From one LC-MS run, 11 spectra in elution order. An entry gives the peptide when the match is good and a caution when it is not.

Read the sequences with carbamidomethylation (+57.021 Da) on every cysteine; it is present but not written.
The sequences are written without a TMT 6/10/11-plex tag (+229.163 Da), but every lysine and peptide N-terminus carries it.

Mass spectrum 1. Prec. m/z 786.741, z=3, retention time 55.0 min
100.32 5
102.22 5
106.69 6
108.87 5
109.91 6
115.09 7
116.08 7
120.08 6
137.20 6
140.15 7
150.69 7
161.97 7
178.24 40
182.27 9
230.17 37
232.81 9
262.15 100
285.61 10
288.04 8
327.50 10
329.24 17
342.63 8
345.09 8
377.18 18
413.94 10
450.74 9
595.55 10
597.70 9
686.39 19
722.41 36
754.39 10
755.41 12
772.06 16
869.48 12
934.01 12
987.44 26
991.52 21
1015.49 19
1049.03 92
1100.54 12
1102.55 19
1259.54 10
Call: VSATENSLAIRPTPAEDDSR
Confidence: 85%
Runners-up: anything else (prob. 15%)
Explained peaks: 262.15 is y2, 377.18 is y3, 987.44 is y9, 1015.49 is y19 2+, 329.24 is b1, 686.39 is b11 2+, 869.48 is b15 2+, 934.01 is b16 2+, 991.52 is b17 2+, 1049.03 is b18 2+, 230.17 is tag ion

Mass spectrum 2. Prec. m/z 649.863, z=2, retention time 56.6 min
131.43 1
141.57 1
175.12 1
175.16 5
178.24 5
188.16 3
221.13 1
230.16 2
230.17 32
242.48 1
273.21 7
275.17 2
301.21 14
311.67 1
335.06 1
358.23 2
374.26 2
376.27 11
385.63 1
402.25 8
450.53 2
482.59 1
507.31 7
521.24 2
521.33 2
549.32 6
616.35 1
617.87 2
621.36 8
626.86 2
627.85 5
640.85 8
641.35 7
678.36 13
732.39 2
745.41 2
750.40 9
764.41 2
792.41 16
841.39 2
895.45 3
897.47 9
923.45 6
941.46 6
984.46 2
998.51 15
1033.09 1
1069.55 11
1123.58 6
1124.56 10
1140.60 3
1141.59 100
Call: ATFENMK
Confidence: 99%
Explained peaks: 376.27 is y1, 507.31 is y2, 621.36 is y3, 750.40 is y4, 897.47 is y5, 998.51 is y6, 301.21 is b1, 402.25 is b2, 549.32 is b3, 678.36 is b4, 792.41 is b5, 923.45 is b6, 732.39 is y4-H2O, 273.21 is a1, 374.26 is a2, 521.33 is a3, 764.41 is a5, 895.45 is a6, 640.85 is precursor-H2O 2+, 641.35 is precursor-NH3 2+, 230.17 is tag ion

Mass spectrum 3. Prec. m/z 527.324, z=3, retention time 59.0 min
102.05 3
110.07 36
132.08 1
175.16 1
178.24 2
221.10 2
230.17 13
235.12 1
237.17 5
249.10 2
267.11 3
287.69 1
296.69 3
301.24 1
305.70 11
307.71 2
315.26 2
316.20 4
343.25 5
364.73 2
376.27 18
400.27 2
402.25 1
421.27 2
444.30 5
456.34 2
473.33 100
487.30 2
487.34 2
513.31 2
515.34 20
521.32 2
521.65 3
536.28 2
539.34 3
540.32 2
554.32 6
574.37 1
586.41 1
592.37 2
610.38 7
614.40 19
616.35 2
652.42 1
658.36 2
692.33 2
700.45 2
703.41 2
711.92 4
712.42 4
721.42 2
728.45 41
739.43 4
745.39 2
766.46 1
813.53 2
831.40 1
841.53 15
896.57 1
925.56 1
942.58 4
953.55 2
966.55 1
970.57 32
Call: LTAVNLEHPK
Confidence: 99%
Explained peaks: 376.27 is y1, 473.33 is y2, 237.17 is y2 2+, 610.38 is y3, 305.70 is y3 2+, 739.43 is y4, 966.55 is y6, 343.25 is b1, 444.30 is b2, 515.34 is b3, 614.40 is b4, 728.45 is b5, 841.53 is b6, 970.57 is b7, 554.32 is b8 2+, 592.37 is y3-H2O, 721.42 is y4-H2O, 953.55 is b7-NH3, 315.26 is a1, 487.34 is a3, 586.41 is a4, 700.45 is a5, 813.53 is a6, 942.58 is a7, 521.32 is precursor-H2O 3+, 521.65 is precursor-NH3 3+, 235.12 is internal HP, 249.10 is internal EH-H2O, 267.11 is internal EH, 102.05 is Imm-E, 110.07 is Imm-H, 230.17 is tag ion

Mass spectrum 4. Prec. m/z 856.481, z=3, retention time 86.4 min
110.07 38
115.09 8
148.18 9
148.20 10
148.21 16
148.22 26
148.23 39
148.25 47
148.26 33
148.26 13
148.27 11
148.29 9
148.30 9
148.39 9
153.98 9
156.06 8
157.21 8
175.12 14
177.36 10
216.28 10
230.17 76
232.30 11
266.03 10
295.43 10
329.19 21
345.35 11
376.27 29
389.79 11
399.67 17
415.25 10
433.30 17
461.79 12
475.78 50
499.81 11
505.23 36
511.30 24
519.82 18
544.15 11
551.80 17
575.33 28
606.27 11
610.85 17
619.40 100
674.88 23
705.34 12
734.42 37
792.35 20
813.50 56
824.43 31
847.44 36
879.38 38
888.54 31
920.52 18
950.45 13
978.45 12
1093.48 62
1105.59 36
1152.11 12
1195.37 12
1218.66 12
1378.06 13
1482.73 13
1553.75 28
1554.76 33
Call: VLQATAHAQAQLGCPVIIHPGR isolated at M+1
Confidence: 90%
Explained peaks: 175.12 is y1, 329.19 is y3, 888.54 is y8, 1105.59 is y10, 1218.66 is y11, 813.50 is b6, 475.78 is b7 2+, 511.30 is b8 2+, 575.33 is b9 2+, 610.85 is b10 2+, 674.88 is b11 2+, 110.07 is Imm-H, 230.17 is tag ion

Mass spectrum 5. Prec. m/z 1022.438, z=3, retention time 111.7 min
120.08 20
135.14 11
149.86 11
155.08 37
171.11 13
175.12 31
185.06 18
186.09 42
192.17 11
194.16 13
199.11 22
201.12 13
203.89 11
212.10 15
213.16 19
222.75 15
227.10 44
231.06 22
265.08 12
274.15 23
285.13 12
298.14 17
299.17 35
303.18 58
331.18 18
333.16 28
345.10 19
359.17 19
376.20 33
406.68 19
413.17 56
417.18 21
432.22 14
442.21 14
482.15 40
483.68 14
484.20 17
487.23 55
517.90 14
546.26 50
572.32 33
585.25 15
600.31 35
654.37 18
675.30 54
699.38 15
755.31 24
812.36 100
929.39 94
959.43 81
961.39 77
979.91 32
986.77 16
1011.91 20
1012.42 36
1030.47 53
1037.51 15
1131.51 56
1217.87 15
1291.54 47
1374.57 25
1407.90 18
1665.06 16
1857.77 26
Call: DINECETPGICM[Oxidation]N[Deamidated]GRCVNTDGSYR isolated at M+1
Confidence: 40%
Runners-up: anything else (prob. 60%)
Explained peaks: 175.12 is y1, 812.36 is y7, 406.68 is y7 2+, 572.32 is b3

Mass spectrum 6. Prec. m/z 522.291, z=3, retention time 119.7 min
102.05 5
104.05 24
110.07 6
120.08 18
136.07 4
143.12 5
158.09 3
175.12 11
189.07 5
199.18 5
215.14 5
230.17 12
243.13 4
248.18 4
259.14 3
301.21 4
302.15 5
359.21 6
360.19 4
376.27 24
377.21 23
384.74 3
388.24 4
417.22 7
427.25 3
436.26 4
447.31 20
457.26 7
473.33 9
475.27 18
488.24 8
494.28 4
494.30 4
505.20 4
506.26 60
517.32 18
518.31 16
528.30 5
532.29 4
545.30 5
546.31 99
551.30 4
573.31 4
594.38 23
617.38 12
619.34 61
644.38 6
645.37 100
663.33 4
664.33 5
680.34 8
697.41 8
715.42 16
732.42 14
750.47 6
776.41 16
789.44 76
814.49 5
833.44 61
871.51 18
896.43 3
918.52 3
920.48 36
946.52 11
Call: ASSAVMGLIETTR
Confidence: 99%
Explained peaks: 175.12 is y1, 377.21 is y3, 506.26 is y4, 619.34 is y5, 732.42 is y6, 789.44 is y7, 920.48 is y8, 301.21 is b1, 388.24 is b2, 475.27 is b3, 546.31 is b4, 645.37 is b5, 776.41 is b6, 833.44 is b7, 946.52 is b8, 158.09 is y1-NH3, 259.14 is y2-NH3, 360.19 is y3-NH3, 488.24 is y4-H2O, 457.26 is b3-H2O, 528.30 is b4-H2O, 518.31 is a4, 617.38 is a5, 918.52 is a8, 189.07 is internal MG, 215.14 is internal IE-CO, 243.13 is internal IE, 302.15 is internal AVM, 102.05 is Imm-E, 104.05 is Imm-M, 230.17 is tag ion

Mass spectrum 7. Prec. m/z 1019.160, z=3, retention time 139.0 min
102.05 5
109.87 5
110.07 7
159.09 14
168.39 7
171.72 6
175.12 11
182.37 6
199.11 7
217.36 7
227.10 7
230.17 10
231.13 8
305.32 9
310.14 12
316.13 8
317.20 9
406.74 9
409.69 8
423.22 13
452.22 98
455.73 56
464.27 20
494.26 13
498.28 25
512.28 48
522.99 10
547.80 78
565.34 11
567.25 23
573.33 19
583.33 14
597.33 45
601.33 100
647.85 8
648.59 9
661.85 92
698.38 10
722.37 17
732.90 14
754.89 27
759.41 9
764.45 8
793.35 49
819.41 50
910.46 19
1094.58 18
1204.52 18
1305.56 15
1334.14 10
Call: SFHPPDIAVEWEITGQPEPEN[Deamidated]NYR
Confidence: 90%
Explained peaks: 175.12 is y1, 452.22 is y3, 567.25 is y4, 793.35 is y6, 1204.52 is y10, 1305.56 is y11, 317.20 is b1, 464.27 is b2, 601.33 is b3, 698.38 is b4, 910.46 is b6, 455.73 is b6 2+, 512.28 is b7 2+, 1094.58 is b8, 547.80 is b8 2+, 597.33 is b9 2+, 661.85 is b10 2+, 754.89 is b11 2+, 819.41 is b12 2+, 573.33 is a3, 199.11 is internal PE-CO, 227.10 is internal PE, 310.14 is internal PPD, 316.13 is internal EW, 423.22 is internal PPDI, 494.26 is internal PPDIA, 102.05 is Imm-E, 110.07 is Imm-H, 159.09 is Imm-W, 230.17 is tag ion

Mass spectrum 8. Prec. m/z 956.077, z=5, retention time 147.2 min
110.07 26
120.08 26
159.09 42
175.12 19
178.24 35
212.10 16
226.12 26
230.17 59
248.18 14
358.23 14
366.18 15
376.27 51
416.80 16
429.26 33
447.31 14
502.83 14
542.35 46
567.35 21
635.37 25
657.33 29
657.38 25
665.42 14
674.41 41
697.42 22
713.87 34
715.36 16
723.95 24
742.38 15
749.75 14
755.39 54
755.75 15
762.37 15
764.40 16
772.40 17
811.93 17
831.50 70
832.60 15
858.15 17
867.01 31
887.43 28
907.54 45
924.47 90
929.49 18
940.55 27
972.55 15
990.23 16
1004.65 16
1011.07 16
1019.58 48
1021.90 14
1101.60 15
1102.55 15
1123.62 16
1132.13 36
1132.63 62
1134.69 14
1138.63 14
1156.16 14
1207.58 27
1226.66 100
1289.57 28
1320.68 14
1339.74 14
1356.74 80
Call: QAIDDDCNQTGQM[Oxidation]TAGFLDWPQGTFASQVTLEGDKVK isolated at M+1
Confidence: 95%
Explained peaks: 376.27 is y1, 832.60 is y3, 416.80 is y3 2+, 1004.65 is y5, 502.83 is y5 2+, 567.35 is y6 2+, 674.41 is y8 2+, 723.95 is y9 2+, 831.50 is y11 2+, 867.01 is y12 2+, 940.55 is y13 2+, 1019.58 is y15 2+, 1132.13 is y17 2+, 358.23 is b1, 429.26 is b2, 542.35 is b3, 657.38 is b4, 772.40 is b5, 887.43 is b6, 1289.57 is b9, 1011.07 is y15-NH3 2+, 1123.62 is y17-NH3 2+, 226.12 is internal PQ, 120.08 is Imm-F, 159.09 is Imm-W, 230.17 is tag ion, 1132.63 is y17 2+ iso1

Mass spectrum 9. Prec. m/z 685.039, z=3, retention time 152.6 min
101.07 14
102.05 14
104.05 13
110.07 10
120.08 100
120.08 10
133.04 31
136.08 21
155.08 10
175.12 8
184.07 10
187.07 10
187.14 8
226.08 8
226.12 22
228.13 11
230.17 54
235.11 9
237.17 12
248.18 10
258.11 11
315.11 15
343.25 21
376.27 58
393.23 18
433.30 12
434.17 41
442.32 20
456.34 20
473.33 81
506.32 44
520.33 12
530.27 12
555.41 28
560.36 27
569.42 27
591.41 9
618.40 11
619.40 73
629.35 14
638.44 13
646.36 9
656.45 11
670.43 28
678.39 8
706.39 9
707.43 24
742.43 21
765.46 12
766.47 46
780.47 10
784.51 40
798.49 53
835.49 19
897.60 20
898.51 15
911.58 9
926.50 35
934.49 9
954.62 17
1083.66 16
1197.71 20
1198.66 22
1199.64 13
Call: LLLSQLGENPVPQPGCT isolated at M+1
Confidence: 99%
Explained peaks: 434.17 is y4, 343.25 is b1, 456.34 is b2, 569.42 is b3, 656.45 is b4, 784.51 is b5, 897.60 is b6, 954.62 is b7, 1083.66 is b8, 1197.71 is b9, 102.05 is y1-H2O, 638.44 is b4-H2O, 101.07 is Imm-Q, 133.04 is Imm-C(cam), 230.17 is tag ion

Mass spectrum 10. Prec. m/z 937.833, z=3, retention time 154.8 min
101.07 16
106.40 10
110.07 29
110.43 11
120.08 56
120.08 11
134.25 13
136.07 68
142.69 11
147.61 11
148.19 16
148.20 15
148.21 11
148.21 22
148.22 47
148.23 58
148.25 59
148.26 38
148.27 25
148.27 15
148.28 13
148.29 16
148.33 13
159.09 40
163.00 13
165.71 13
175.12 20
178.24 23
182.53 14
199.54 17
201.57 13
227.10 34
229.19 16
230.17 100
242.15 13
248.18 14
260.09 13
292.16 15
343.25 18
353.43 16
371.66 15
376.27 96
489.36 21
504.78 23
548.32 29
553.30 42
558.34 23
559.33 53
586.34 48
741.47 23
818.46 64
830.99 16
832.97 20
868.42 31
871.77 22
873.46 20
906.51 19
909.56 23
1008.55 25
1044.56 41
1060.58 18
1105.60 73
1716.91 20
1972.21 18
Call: LGAEAFPELYWQAPPSYLGDK isolated at M+1
Confidence: 90%
Explained peaks: 376.27 is y1, 548.32 is y3, 1008.55 is y7, 504.78 is y7 2+, 1105.60 is y8, 553.30 is y8 2+, 343.25 is b1, 818.46 is b6, 1044.56 is b8, 101.07 is Imm-Q, 120.08 is Imm-F, 136.07 is Imm-Y, 159.09 is Imm-W, 230.17 is tag ion

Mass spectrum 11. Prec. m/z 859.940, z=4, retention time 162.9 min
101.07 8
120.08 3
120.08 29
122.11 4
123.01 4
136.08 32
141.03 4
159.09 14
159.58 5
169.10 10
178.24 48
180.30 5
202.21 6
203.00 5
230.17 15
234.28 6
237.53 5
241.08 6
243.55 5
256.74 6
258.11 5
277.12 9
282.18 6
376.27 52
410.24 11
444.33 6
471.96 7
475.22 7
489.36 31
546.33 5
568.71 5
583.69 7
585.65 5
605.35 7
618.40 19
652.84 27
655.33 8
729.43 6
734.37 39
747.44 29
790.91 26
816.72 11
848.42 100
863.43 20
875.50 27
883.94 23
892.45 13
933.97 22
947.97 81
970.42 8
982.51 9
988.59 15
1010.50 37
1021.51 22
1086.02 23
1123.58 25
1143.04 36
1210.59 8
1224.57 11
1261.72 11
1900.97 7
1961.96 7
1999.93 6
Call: DESYRPIVDYIDAQFENYLQEELK isolated at M+1
Confidence: 99%
Explained peaks: 376.27 is y1, 489.36 is y2, 618.40 is y3, 747.44 is y4, 875.50 is y5, 988.59 is y6, 652.84 is b9 2+, 734.37 is b10 2+, 790.91 is b11 2+, 848.42 is b12 2+, 883.94 is b13 2+, 947.97 is b14 2+, 1021.51 is b15 2+, 1086.02 is b16 2+, 1143.04 is b17 2+, 1224.57 is b18 2+, 729.43 is y4-H2O, 258.11 is internal QE, 277.12 is internal FE, 101.07 is Imm-Q, 120.08 is Imm-F, 136.08 is Imm-Y, 230.17 is tag ion

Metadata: Sample organism: Felis catus. Recorded for this sample: material: kidney cortex. Digestion enzyme: trypsin. Run on Orbitrap Fusion Lumos.